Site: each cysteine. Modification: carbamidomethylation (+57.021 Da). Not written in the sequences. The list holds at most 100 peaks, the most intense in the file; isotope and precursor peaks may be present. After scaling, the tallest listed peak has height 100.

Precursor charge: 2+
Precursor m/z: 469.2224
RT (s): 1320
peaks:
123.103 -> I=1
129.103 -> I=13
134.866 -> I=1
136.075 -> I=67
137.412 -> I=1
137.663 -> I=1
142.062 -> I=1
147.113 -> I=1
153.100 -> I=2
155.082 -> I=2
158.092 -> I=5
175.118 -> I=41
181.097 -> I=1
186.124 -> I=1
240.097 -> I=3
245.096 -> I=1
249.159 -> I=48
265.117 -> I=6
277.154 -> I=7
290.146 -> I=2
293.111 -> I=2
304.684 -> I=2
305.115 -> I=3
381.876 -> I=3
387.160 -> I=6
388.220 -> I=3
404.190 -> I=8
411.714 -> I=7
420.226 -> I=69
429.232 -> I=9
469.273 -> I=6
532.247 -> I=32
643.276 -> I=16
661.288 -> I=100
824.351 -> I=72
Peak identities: y1 +R (175.118) | y2 +D (290.146) | y3 +N (404.190) | y4 +Q (532.247) | y5 +E (661.288) | y6 +Y (824.351) | b2 +IY (277.154) | y1-NH3 (158.092) | y3-NH3 (387.160) | y5-H2O (643.276) | a2 (249.159) | int. YE-CO (265.117) | int. YE (293.111) | immonium Y (136.075)
Rank 1: IYEQNDR
How sure: 99%
Theoretical neutral mass: 936.4301 Da; Mass error: +0.1 ppm; Matched intensity: 76%; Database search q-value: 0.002; Protein match: Moesin (MSN, P26038); Precursor neutral mass: 936.430 Da; Specificity: one end was not made by the enzyme

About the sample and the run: Organism of origin: Homo sapiens. Experimental condition: material: cancer cell line. Digestion of the proteins employed trypsin. Instrument = Q Exactive Plus.